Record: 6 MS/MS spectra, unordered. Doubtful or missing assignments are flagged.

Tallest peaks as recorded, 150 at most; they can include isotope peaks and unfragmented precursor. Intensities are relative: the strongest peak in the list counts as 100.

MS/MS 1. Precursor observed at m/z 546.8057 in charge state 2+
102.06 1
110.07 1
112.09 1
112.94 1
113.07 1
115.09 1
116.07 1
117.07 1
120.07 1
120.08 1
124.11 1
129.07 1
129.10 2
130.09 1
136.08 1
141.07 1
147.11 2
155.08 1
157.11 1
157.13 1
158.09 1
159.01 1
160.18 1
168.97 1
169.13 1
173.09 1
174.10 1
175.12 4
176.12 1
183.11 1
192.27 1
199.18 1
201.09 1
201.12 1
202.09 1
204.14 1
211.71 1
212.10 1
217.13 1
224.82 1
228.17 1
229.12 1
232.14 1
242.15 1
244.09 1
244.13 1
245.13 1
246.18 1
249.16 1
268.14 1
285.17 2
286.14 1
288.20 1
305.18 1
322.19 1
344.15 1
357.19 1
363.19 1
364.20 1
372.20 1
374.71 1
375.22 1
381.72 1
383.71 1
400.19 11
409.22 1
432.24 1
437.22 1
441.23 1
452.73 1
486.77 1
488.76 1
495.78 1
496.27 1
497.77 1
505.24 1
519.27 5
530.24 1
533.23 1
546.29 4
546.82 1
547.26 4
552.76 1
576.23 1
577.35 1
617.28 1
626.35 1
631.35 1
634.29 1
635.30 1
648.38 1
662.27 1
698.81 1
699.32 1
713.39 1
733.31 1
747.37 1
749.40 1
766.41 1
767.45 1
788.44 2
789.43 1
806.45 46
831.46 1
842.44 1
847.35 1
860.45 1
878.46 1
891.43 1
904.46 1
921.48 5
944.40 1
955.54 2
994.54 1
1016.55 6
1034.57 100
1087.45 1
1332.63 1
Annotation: none
Match: no confident match

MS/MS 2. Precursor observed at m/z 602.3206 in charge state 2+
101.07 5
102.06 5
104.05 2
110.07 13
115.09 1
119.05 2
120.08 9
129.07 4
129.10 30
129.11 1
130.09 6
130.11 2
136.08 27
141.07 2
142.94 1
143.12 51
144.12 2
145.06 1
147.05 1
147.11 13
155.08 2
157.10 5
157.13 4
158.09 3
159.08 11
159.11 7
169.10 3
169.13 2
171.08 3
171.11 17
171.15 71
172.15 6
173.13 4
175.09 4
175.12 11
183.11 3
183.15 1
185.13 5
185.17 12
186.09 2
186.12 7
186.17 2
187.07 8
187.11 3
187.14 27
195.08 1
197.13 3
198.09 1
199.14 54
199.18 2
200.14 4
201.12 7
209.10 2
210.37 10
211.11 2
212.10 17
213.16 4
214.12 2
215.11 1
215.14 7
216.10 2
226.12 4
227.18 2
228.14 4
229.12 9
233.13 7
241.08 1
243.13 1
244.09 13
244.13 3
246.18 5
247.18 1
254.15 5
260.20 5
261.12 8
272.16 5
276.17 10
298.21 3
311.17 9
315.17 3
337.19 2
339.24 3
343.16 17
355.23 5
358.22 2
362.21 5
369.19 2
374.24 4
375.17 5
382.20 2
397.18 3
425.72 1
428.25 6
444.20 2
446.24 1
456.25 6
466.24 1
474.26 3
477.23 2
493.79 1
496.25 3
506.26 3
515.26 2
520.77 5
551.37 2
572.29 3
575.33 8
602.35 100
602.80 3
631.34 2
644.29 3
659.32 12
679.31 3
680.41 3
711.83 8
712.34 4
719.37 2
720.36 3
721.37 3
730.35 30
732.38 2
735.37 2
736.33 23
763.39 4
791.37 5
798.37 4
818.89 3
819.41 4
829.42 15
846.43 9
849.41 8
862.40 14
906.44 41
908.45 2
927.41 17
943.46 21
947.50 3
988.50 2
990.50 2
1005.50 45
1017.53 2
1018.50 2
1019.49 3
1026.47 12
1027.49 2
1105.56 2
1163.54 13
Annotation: 147.11: y1; 362.21: y3; 477.23: y4; 679.31: y5; 736.33: y6; 849.41: y7; 906.44: y8; 1005.50: y9; 199.14: b2; 298.21: b3; 355.23: b4; 129.10: y1-H2O; 130.09: y1-NH3; 244.13: y2-NH3; 171.15: a2; 228.14: internal GLG; 130.11: y1-H2O 13C; 172.15: a2 13C
Match: VVVGLGW[Oxidation]DTNK
Confidence in the match: leaning, 75%

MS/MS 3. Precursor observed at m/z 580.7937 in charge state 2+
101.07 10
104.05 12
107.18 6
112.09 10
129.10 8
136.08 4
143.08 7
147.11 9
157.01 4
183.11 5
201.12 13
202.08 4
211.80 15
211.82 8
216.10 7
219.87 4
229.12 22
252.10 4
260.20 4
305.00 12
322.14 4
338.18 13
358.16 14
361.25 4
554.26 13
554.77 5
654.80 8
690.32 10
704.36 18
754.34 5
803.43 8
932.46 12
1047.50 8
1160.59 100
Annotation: 147.11: y1; 704.36: y5; 803.43: y6; 932.46: y7; 1047.50: y8; 229.12: b2; 358.16: b3; 129.10: y1-H2O; 201.12: a2; 112.09: R-NH3 immonium
Match: LDEVE[Methyl]EERK
Confidence in the match: doubtful, 25%
Other candidates: LDEVEE[Methyl]ERK, doubtful, 25%; LDEVEEE[Methyl]RK, doubtful, 25%; LDEVEEER[Methyl]K, doubtful, 20%

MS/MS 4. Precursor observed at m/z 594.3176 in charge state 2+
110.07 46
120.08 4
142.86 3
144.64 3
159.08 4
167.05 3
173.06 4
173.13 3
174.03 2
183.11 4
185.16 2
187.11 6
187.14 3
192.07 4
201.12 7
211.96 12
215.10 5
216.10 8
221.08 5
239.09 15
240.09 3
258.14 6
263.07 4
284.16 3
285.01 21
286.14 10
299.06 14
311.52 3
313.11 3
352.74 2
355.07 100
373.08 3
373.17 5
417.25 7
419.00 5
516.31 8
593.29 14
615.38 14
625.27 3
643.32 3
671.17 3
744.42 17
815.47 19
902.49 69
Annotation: none
Match: no confident match

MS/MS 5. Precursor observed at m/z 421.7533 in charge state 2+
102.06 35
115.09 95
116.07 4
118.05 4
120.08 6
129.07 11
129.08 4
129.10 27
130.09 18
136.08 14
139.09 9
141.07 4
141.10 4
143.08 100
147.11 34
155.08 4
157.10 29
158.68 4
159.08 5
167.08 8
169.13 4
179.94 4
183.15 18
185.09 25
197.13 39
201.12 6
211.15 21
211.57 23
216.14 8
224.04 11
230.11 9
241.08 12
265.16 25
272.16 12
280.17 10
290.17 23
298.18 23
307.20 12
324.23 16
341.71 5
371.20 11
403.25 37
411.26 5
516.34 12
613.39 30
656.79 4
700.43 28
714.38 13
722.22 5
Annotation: 147.11: y1; 290.17: y2; 403.25: y3; 516.34: y4; 613.39: y5; 307.20: y5^2; 700.43: y6; 143.08: b2; 230.11: b3; 129.10: y1-H2O; 130.09: y1-NH3; 272.16: y2-H2O; 341.71: y6-H2O^2; 115.09: a2; 141.07: internal AS-H2O; 157.10: internal SP-CO; 159.08: internal AS; 167.08: internal SP-H2O; 183.15: internal PI-CO; 185.09: internal SP; 211.15: internal PI; 280.17: internal SPI-H2O; 298.18: internal SPI; 324.23: internal PII; 411.26: internal SPII
Match: AASPIIE[Methyl]K
Confidence in the match: fairly confident, 90%

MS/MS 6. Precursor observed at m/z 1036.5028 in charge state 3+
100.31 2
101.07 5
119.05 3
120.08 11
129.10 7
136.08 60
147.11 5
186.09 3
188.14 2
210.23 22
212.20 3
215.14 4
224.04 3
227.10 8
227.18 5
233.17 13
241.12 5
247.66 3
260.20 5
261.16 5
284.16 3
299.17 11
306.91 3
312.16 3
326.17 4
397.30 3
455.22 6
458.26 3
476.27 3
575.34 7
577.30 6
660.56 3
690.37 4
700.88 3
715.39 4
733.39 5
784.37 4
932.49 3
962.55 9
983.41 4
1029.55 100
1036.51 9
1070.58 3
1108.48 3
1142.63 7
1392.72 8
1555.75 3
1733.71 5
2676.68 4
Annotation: 147.11: y1; 575.34: y5; 690.37: y6; 932.49: y8; 1029.55: y9; 1142.63: y10; 1392.72: y12; 261.16: b2; 733.39: b7; 129.10: y1-H2O; 715.39: b7-H2O; 233.17: a2; 1036.51: precursor^3; 215.14: internal IT; 241.12: internal PE[Methyl]; 455.22: internal PE[Methyl]VD; 120.08: F immonium; 136.08: Y immonium
Match: LFGNTSITATSETDNYSYIPE[Methyl]VDLTDVK
Confidence in the match: doubtful, 35%

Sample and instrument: The sample derives from Bacillus subtilis subsp. subtilis str. 168. The protease here was trypsin. Acquired on Q Exactive.